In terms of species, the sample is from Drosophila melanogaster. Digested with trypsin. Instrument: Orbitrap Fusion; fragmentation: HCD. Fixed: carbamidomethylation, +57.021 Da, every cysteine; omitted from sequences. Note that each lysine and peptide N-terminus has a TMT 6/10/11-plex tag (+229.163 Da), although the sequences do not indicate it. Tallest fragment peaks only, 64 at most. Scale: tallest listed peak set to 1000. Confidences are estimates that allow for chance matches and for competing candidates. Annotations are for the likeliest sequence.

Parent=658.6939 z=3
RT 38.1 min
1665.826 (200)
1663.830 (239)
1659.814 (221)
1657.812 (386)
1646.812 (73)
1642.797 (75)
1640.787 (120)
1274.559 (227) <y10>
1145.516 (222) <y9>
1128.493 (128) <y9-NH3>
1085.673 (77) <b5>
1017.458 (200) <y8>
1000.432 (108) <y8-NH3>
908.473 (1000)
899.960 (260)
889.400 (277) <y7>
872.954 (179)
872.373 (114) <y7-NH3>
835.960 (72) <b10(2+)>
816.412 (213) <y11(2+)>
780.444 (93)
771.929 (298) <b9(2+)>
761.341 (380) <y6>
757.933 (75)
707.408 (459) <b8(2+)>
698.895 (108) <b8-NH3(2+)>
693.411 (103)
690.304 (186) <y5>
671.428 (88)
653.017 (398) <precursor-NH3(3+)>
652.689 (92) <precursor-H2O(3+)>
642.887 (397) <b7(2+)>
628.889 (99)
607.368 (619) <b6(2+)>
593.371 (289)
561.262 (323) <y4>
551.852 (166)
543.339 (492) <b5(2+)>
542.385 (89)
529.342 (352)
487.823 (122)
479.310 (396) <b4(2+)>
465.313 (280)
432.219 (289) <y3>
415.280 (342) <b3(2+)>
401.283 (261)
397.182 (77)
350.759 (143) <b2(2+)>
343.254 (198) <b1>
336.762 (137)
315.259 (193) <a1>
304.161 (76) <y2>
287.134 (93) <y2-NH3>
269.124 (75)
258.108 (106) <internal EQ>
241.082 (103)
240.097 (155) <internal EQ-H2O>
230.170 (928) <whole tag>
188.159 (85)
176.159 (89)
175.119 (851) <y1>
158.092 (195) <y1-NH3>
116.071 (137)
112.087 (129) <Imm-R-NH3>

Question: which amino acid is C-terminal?
The residue is arginine (R).

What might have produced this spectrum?
1. LKEQQQAEEQER (prob. 99%)

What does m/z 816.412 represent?
The ion y11(2+) gives the peak at m/z 816.412; it corresponds to the last 11 residues (KEQQQAEEQER), charge 2+.

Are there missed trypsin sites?
Missed cleavage count: 1; located after K2.